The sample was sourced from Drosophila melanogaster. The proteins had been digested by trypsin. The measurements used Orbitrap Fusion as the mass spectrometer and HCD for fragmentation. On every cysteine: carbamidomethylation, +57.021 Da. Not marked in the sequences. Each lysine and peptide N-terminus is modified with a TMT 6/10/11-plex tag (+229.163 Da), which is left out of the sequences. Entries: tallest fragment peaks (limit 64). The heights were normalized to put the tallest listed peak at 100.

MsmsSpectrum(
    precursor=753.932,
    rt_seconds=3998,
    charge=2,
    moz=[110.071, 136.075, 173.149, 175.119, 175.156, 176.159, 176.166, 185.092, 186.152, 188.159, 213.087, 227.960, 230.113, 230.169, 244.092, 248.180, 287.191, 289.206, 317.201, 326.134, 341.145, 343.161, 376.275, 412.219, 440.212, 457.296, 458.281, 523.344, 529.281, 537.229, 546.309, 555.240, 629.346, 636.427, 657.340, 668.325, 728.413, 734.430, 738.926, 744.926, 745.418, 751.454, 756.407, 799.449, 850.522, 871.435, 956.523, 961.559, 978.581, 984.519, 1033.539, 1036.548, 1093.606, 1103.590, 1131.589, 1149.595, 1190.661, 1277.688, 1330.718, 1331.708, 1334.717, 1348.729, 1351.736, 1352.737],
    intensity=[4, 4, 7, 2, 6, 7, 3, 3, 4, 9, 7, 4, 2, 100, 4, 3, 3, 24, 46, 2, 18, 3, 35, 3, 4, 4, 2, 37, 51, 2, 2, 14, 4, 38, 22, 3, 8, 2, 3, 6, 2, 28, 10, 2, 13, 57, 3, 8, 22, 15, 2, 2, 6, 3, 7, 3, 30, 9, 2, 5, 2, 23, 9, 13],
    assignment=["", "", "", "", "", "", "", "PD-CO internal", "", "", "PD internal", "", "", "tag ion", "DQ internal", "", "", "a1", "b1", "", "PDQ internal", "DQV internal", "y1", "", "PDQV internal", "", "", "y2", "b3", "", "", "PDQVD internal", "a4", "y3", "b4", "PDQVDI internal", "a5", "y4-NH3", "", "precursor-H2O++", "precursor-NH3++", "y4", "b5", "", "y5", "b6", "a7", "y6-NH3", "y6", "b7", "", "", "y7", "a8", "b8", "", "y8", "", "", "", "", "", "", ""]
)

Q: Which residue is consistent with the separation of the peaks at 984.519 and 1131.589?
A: Delta = 147.070; match: phenylalanine (F) (residue mass 147.068).

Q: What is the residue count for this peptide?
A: Length: 9 residues.

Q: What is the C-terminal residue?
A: Lysine, symbol K.

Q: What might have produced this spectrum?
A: SPDQVDIFK (0.99)

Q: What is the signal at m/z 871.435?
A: Peak m/z 871.435 -> b6: the first 6 residues (SPDQVD), charge 1+.